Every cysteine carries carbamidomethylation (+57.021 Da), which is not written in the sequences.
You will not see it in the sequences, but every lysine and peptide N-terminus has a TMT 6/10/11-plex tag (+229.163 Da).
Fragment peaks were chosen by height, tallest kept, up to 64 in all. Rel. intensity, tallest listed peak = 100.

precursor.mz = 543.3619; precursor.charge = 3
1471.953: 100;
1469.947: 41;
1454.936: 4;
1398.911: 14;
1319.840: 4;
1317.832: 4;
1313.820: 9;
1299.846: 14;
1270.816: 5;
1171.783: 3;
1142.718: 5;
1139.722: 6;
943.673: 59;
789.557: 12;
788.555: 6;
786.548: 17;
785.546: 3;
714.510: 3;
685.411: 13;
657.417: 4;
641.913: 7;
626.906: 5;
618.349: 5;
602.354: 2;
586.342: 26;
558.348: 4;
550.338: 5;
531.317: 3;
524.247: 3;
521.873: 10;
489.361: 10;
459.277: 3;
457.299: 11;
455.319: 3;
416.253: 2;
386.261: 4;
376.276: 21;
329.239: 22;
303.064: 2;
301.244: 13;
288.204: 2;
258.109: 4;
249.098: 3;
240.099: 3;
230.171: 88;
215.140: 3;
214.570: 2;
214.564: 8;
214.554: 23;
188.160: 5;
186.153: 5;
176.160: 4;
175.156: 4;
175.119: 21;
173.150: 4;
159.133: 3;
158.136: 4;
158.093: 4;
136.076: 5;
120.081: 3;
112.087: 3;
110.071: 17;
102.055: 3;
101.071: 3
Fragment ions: y1 +K 376.276, y2 +L 489.361, y4 +PK 943.673, y5++ +V 521.873, y6 +E 1171.783, y7 +Q 1299.846, b1 +V 329.239, b2 +Q 457.299, b3 +E 586.342, b4 +V 685.411, b6 +PK 1139.722, b7++ +L 626.906, y7-NH3++ 641.913, a1 301.244, a3 558.348, a4 657.417, imm Q 101.071, imm E 102.055, cleaved tag 230.171
Putative peptide: VQEVPKLK
Probability: 99%
PTMs: only the fixed ones
Precursor error: -0.1 ppm
Share of listed intensity explained: 45%
Bonds covered: 6 of 7
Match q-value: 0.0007
Residues the ladder does not order: P5-K6

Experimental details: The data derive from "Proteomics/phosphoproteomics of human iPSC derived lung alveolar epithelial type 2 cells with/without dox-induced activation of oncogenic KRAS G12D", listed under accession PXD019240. The sample was taken from Homo sapiens. Conditions of this sample: strain: iPSC line with NKX2-1 GFP and SFTPC tdTomato reporters; material: iPSC-derived alveolar epithelial type 2 cells; genotype: doxycycline-inducible KRAS G12D in AAVS1; extract: whole proteome; tmt mix: doxycycline vs vehicle. Cleavage enzyme: trypsin. The mass spectrometer used for acquisition was Q Exactive HF-X. The software merged each recognised isotope cluster into one peak at charge 1.